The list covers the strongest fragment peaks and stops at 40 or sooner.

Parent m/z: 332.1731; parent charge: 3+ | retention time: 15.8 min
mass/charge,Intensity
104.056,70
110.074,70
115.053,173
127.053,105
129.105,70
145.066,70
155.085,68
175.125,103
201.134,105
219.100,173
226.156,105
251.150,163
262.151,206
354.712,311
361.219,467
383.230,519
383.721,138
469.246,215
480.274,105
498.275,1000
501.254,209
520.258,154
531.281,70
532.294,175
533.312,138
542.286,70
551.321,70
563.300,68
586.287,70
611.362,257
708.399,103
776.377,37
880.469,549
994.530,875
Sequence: GGDGPLHVSR (99%)
Elemental formula: C41H67N15O14
Monoisotopic mass: 993.4992 Da
Precursor error: -1.7 ppm
Share of listed intensity explained: 61%
Backbone bonds with an ion: 9 of 9
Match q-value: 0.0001
Measured neutral mass: 993.497 Da
Peak labels:
175.125  y1
262.151  y2
361.219  y3
498.275  y4
611.362  y5
708.399  y6
354.712  y6(2+)
383.230  y7(2+)
880.469  y8
469.246  y9(2+)
115.053  b2
480.274  y4-H2O
155.085  GP internal
251.150  LH internal
110.074  immonium H

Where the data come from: enzyme=trypsin.